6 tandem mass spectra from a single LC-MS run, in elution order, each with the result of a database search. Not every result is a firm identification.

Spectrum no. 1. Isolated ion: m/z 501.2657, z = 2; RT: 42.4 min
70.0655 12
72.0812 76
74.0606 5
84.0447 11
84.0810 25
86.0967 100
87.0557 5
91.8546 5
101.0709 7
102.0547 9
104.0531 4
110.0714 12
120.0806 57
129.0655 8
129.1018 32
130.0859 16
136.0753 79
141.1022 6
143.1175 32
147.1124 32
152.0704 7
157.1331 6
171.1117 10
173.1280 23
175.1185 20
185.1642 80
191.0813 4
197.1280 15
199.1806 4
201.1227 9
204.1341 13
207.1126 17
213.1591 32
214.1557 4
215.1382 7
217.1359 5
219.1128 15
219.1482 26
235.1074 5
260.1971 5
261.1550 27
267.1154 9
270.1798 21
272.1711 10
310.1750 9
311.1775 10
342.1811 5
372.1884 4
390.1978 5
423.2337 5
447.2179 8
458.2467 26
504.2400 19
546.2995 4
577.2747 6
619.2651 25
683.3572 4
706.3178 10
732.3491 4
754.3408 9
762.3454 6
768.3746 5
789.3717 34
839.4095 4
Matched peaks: 147.1124 is y1 +K, 204.1341 is y2 +G, 390.1978 is y3 +E[Carbamidomethyl], 447.2179 is y4 +G, 504.2400 is y5 +G, 619.2651 is y6 +D, 732.3491 is y7 +I, 789.3717 is y8 +G, 213.1591 is b2 +VL, 270.1798 is b3 +G, 129.1018 is y1-H2O, 130.0859 is y1-NH3, 372.1884 is y3-H2O, 185.1642 is a2, 143.1175 is int LG-CO, 171.1117 is int LG, 72.0812 is imm V, 84.0810 is imm K-NH3, 86.0967 is imm L/I
Peptide: VLGIDGGE[Carbamidomethyl]GK
Reliability: 70%

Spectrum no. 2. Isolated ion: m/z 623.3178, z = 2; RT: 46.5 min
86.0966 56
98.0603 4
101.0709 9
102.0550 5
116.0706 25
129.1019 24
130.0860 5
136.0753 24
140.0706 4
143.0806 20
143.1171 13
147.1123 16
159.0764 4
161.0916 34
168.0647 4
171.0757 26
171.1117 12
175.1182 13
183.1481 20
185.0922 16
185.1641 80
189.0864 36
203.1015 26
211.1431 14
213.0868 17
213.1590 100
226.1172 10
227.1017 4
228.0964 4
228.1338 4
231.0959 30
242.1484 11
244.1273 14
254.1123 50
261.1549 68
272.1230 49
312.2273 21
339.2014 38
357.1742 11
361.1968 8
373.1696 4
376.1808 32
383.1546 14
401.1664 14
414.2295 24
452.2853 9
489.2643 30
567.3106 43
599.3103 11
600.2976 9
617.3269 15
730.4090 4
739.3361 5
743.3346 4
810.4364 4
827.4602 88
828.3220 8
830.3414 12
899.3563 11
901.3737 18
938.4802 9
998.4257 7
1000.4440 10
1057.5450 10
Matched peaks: 147.1123 is y1 +K, 261.1549 is y2 +N, 376.1808 is y3 +N[Deamidated], 489.2643 is y4 +L, 617.3269 is y5 +Q, 730.4090 is y6 +I, 827.4602 is y7 +P, 414.2295 is y7(2+), 1057.5450 is y9 +TE, 189.0864 is b2 +ST, 129.1019 is y1-H2O, 130.0860 is y1-NH3, 244.1273 is y2-NH3, 600.2976 is y5-NH3, 810.4364 is y7-NH3, 938.4802 is y8-H2O, 171.0757 is b2-H2O, 272.1230 is b3-H2O, 401.1664 is b4-H2O, 161.0916 is a2, 183.1481 is int PI-CO, 185.0922 is int TT-H2O, 203.1015 is int TT, 211.1431 is int PI, 213.0868 is int TE-H2O, 227.1017 is int EP, 231.0959 is int TE, 242.1484 is int IQ, 339.2014 is int PIQ, 357.1742 is int QLN[Deamidated], 452.2853 is int PIQL, 567.3106 is int PIQLN[Deamidated], 86.0966 is imm L/I, 101.0709 is imm Q, 102.0550 is imm E
Peptide: STTEPIQLN[Deamidated]NK
Reliability: 98%
Formula: C52H88N14O21; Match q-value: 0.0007; Order not fixed by the main ion series: S1-T2, T3-E4

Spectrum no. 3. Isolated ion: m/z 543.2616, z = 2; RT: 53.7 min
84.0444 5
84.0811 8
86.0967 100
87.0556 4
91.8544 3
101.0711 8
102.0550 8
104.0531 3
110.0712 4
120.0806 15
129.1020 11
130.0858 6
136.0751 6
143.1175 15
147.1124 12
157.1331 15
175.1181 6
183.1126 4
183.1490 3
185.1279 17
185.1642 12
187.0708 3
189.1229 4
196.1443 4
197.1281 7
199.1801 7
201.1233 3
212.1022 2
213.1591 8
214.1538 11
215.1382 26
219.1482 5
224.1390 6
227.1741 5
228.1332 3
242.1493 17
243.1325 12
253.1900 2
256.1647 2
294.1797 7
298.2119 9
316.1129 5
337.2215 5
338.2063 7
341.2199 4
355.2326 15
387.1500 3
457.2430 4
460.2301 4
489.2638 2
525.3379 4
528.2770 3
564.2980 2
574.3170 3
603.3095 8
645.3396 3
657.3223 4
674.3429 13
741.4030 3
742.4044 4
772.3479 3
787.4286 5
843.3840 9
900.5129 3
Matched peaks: 147.1124 is y1 +K, 294.1797 is y2 +F, 457.2430 is y3 +Y, 528.2770 is y4 +A, 657.3223 is y5 +E, 772.3479 is y6 +D, 843.3840 is y7 +A, 243.1325 is b2 +LE, 129.1020 is y1-H2O, 130.0858 is y1-NH3, 215.1382 is a2, 316.1129 is int EAD, 387.1500 is int ADEA, 84.0444 is imm E-H2O, 84.0811 is imm K-NH3, 86.0967 is imm L/I, 102.0550 is imm E, 120.0806 is imm F, 136.0751 is imm Y
Peptide: LEADEAYFK
Reliability: 98%
Formula: C50H72N10O17; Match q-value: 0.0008; Cleavage: one end was not made by the enzyme; Order not fixed by the main ion series: L1-E2

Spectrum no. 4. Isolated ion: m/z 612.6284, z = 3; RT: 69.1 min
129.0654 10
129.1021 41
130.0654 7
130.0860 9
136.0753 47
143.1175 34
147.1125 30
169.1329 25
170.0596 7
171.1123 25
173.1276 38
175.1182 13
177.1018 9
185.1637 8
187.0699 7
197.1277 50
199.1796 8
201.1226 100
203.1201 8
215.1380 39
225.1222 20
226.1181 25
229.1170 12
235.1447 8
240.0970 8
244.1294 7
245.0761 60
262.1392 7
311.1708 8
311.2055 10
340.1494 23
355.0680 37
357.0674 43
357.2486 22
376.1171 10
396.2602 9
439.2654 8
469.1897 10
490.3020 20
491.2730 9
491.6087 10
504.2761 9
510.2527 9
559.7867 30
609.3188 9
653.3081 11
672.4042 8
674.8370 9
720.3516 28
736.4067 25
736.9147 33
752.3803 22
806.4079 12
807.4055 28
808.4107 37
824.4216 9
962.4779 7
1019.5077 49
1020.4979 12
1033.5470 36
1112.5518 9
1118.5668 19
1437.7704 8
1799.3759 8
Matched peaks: 147.1125 is y1 +K, 262.1392 is y2 +D, 504.2761 is y4 +KN, 720.3516 is y6 +TD, 962.4779 is y8 +EI, 1019.5077 is y9 +G, 510.2527 is y9(2+), 1118.5668 is y10 +V, 559.7867 is y10(2+), 609.3188 is y11(2+) +V, 674.8370 is y12(2+) +M, 129.1021 is y1-H2O, 130.0860 is y1-NH3, 244.1294 is y2-H2O, 225.1222 is b2-H2O, 340.1494 is b3-H2O, 469.1897 is b4-H2O, 215.1380 is a2, 376.1171 is int DEM
Peptide: ELDEMVVGEITDKNDK isolated at M+1
Reliability: 99%
Formula: C76H127N19O31S; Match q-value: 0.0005; Order not fixed by the main ion series: E1-E4, E9-I10, T11-D12, K13-N14

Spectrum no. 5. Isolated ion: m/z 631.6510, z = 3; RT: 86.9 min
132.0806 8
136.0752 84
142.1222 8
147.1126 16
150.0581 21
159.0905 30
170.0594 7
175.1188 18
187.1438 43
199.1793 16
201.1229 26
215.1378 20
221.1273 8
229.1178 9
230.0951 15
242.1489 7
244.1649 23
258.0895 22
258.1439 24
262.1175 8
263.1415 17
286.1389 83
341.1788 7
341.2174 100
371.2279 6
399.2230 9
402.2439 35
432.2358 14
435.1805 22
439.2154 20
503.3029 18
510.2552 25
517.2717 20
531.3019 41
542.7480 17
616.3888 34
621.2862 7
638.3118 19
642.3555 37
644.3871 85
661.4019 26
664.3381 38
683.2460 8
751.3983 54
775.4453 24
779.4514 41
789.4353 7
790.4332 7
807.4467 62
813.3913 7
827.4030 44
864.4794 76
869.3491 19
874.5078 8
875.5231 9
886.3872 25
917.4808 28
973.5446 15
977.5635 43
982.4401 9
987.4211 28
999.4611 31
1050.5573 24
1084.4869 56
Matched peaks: 175.1188 is y1 +R, 402.2439 is y3 +IN, 517.2717 is y4 +D, 664.3381 is y5 +F, 827.4030 is y6 +Y, 987.4211 is y7 +C[Carbamidomethyl], 1084.4869 is y8 +P, 542.7480 is y8(2+), 432.2358 is b3 +RFQ, 531.3019 is b4 +V, 644.3871 is b5 +L, 807.4467 is b6 +Y, 789.4353 is b6-H2O, 790.4332 is b6-NH3, 616.3888 is a5, 779.4514 is a6, 341.2174 is int QVL, 683.2460 is int PC[Carbamidomethyl]YFD, 136.0752 is imm Y
Peptide: RFQVLYPC[Carbamidomethyl]YFDINR isolated at M+2
Reliability: 99%
Formula: C88H127N23O22S; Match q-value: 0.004; Order not fixed by the main ion series: R1-Q3, I12-N13

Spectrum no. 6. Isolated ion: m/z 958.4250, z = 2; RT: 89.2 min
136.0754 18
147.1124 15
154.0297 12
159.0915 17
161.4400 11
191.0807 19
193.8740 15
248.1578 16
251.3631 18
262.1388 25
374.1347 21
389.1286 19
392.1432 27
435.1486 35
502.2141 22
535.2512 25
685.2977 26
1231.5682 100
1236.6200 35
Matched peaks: 147.1124 is y1 +K, 262.1388 is y2 +D, 535.2512 is y4 +SW, 1231.5682 is y10, 191.0807 is b1 +[Carbamyl]-F, 435.1486 is b3 +ED, 685.2977 is b5 +IH, 136.0754 is imm Y, 159.0915 is imm W
Peptide: [Carbamyl]-FEDIHPYSVSYSWDK
Reliability: 40%

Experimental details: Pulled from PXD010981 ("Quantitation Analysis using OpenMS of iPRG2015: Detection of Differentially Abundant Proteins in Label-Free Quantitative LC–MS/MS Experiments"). Source species: Saccharomyces cerevisiae. Benchmark study testing how statistical analysis affects the detection of differentially abundant proteins in label-free LC-MS/MS. Four samples with a constant yeast tryptic digest background were spiked with six proteins at different known amounts, and each sample was analysed in three acquisitions. This project holds the OpenMS analysis exported to mzTab. Yeast tryptic digest (200 ng) spiked with six protein digests; reduced, iodoacetamide-alkylated, trypsin digested; 110 min C18 nanoLC gradient on Easy-nLC 1000; Q Exactive DDA top-10 HCD, profile mode. Sample details: strain: S288c (ATCC 204508); material: tryptic digest of whole cells with spiked-in protein digests; spike-in mixture: sample 1. Digestion enzyme: trypsin. Which instrument and fragmentation? Q Exactive and HCD.